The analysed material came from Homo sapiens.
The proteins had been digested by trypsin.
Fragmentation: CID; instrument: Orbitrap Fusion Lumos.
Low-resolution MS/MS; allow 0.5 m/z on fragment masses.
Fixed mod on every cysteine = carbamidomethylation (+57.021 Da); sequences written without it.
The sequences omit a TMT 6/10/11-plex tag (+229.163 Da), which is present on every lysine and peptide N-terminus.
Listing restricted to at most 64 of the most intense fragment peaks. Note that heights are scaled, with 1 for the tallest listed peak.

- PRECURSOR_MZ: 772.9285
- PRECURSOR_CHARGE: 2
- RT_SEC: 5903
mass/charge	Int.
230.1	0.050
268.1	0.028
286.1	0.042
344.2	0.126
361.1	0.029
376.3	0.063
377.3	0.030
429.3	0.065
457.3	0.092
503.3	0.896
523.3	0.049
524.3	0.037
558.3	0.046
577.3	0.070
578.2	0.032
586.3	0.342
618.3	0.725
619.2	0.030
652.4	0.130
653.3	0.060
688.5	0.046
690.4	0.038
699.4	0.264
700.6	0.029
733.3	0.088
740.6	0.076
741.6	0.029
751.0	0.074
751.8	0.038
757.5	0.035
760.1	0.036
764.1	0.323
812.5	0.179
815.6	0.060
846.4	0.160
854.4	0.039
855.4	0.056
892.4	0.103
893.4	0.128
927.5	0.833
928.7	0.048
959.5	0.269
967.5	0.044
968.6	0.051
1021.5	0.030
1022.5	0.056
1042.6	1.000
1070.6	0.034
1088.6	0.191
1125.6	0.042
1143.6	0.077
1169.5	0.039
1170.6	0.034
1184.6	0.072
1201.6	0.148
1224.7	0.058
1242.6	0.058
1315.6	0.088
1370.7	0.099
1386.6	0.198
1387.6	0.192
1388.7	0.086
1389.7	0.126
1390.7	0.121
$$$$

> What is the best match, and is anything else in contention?
NLEILDDTVQR (confidence 99%)

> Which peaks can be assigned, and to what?
286.1 -> y(2)-NH3; 344.2 -> b(1); 429.3 -> a(2); 457.3 -> b(2); 503.3 -> y(4); 558.3 -> a(3); 586.3 -> b(3); 618.3 -> y(5); 619.2 -> y(5) isotope; 699.4 -> b(4); 733.3 -> y(6); 764.1 -> p-H2O++; 812.5 -> b(5); 846.4 -> y(7); 927.5 -> b(6); 959.5 -> y(8); 1042.6 -> b(7); 1070.6 -> y(9)-H2O; 1088.6 -> y(9); 1125.6 -> b(8)-H2O; 1143.6 -> b(8); 1184.6 -> y(10)-NH3; 1201.6 -> y(10); 1224.7 -> b(9)-H2O; 1242.6 -> b(9); 1370.7 -> b(10)

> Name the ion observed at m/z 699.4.
The m/z 699.4 peak is b(4), meaning the first 4 residues (NLEI), charge 1+.

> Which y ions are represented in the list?
y4, y5, y6, y7, y8, y9 and y10.

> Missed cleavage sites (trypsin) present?
No site was missed.

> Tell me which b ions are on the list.
b1, b2, b3, b4, b5, b6, b7, b8, b9 and b10.